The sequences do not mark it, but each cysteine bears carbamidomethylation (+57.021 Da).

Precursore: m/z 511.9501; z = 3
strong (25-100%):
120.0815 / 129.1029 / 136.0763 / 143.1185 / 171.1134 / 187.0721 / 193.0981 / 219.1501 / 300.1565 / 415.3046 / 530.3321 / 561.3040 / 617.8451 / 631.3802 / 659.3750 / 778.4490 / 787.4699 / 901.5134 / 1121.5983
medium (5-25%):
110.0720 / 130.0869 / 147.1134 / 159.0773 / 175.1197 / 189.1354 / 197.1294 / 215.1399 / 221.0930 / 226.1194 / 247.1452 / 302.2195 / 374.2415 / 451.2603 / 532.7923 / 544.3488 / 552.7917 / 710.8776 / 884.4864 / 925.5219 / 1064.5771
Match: LGELGYNKEDIIR(+14.02)
Chance of being right: 85%
Calculated mass: 1532.8199 Da; Precursor error: +5.6 ppm; Share of listed intensity explained: 63%; Backbone bonds with an ion: 12 of 12; Protein match: Flagellar assembly factor FliW (fliW, Q1Q2S4); Protein positions: 14-26; Organism: Kuenenia stuttgartiensis; Precursor neutral mass: 1532.828 Da; Residues the ladder does not order: none
Peak labels: imm(Y) = 136.0763; a2 = 143.1185; internal GE-CO = 159.0773; b2 = 171.1134; internal GE = 187.0721; y1 = 189.1354; internal GY-CO = 193.0981; internal GY = 221.0930; b3 = 300.1565; y2 = 302.2195; y3 = 415.3046; y7(2+) = 451.2603; y4 = 530.3321; y8(2+) = 532.7923; y9-NH3(2+) = 552.7917; y9(2+) = 561.3040; y10(2+) = 617.8451; y5 = 659.3750; y12(2+) = 710.8776; y6 = 787.4699; y7-NH3 = 884.4864; y7 = 901.5134; y8 = 1064.5771; y9 = 1121.5983

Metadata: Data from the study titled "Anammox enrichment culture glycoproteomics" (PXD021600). Species in the dataset: Candidatus Kuenenia stuttgartensis and Candidatus Brocadia sapporoensis. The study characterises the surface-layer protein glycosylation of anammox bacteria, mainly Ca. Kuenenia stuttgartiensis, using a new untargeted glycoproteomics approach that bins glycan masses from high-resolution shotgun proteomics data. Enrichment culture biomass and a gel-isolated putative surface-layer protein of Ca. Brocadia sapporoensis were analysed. The sample: material: enrichment culture biomass. Cleaved with trypsin. Spectra were recorded on Q Exactive using HCD fragmentation.